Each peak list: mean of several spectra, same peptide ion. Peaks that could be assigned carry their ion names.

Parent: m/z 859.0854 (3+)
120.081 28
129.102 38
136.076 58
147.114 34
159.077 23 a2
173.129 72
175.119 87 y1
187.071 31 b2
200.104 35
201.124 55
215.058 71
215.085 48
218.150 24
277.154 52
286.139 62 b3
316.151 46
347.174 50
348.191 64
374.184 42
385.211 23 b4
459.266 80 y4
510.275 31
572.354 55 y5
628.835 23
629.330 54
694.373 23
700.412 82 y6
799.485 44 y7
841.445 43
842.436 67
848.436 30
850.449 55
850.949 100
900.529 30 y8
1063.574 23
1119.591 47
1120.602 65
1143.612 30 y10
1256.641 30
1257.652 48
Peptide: GEVVNAAC[Carbamidomethyl]AV[Dioxidation]DAGSVDQTVQLGQVR - 90%
Modifications: carbamidomethylation on C8 and dioxidation on V10 | Chemical formula: C104H175N33O41S | Calculated monoisotopic mass: 2574.2344 Da | Source protein: Type-1 fimbrial protein, A chain (fimA, P04128) | Location: 37-61 | Taxon: Escherichia coli | Residues the ladder does not order: G1-E2, N5-V15, D16-Q17, G22-V24

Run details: Species of origin: Escherichia coli. MS2 fragmentation method: HCD.